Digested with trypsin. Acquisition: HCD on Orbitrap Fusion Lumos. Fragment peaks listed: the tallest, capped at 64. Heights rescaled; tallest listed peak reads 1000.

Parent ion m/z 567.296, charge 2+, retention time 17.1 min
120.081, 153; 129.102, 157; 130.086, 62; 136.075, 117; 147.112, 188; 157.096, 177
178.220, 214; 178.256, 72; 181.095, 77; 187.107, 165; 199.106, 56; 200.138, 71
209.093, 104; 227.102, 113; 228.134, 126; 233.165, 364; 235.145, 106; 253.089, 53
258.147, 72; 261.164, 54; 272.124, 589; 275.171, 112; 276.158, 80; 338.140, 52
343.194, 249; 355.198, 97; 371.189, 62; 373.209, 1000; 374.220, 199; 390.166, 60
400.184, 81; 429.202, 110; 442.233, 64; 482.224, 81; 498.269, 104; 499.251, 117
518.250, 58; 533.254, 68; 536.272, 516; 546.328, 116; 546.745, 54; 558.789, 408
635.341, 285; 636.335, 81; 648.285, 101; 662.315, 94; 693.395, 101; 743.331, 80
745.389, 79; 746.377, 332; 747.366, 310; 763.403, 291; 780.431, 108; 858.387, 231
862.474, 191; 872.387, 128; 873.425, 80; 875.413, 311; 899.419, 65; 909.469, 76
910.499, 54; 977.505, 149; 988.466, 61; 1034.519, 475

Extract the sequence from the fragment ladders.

The precursor has m/z 567.296 and charge 2+, which gives a neutral mass of 1132.577 Da.

y series | from C-terminus | start H2O + H+ (19.018):
y1 147.112: +128.094 = K
y2 276.158: +129.046 = E
y3 373.209: +97.051 = P
y4 536.272: +163.063 = Y
y5 635.341: +99.069 = V
y6 763.403: +128.062 = Q
y7 862.474: +99.071 = V
y8 977.505: +115.031 = D
y9 1034.519: +57.014 = G
Final y -> MH+: 99.07 = V

In the b series, reading runs from the N-terminus and begins at a proton (1.007):
b ion 157.096: +156.089 = possibly R, or G + V (order not shown)
b ion 272.124: +115.028 = D
b ion 371.189: +99.065 = V
b ion 499.251: +128.062 = Q

VGDVQVYPEK is the matched peptide, and its calculated mass is 1132.576 Da.

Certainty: 99%
Marked peaks:
147.112: y1
276.158: y2
373.209: y3
536.272: y4
635.341: y5
763.403: y6
862.474: y7
977.505: y8
1034.519: y9
157.096: b2
272.124: b3
371.189: b4
499.251: b5
130.086: y1-NH3
258.147: y2-H2O
355.198: y3-H2O
745.389: y6-H2O
746.377: y6-NH3
482.224: b5-NH3
129.102: a2
558.789: parent-NH3++
199.106: internal PE-CO
200.138: internal VQ-CO
209.093: internal PE-H2O
227.102: internal PE
228.134: internal VQ
390.166: internal YPE
400.184: internal GDVQ
442.233: internal DVQV
136.075: imm. Y